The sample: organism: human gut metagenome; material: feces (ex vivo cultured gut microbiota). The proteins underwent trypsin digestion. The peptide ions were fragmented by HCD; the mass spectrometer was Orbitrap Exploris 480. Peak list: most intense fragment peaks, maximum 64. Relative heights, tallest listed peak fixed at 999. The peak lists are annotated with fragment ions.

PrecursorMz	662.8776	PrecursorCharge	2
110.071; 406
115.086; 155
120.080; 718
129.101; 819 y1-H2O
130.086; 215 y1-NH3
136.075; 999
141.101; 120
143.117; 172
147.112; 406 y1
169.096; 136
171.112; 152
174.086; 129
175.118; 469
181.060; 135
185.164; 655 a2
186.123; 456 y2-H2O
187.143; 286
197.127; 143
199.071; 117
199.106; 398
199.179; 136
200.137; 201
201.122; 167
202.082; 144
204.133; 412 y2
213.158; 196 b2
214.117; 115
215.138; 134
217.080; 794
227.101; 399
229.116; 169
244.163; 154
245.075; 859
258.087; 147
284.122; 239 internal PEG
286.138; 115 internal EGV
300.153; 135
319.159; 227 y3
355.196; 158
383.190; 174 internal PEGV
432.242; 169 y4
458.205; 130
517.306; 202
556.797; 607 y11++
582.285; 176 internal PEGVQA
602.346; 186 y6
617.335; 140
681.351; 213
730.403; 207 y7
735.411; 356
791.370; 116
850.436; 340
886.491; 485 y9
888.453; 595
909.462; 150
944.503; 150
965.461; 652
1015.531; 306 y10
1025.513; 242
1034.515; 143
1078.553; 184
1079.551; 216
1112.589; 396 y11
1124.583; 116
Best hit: VLPEGVQAVIDGK [0.99]
Modified residues: none | Chemical formula: C59H101N15O19 | Theoretical neutral mass: 1323.7398 Da | Cleavages seen: 9 of 12 | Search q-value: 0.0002 | Neutral mass: 1323.741 Da | Order not fixed by the main ion series: V1-L2, G5-V6, A8-V9
Probable co-eluting peptide: DEIDDAFTQLR (2+), giving y1 175.118, b2 245.075, y4 517.306, y6 735.411, y7 850.436, y8 965.461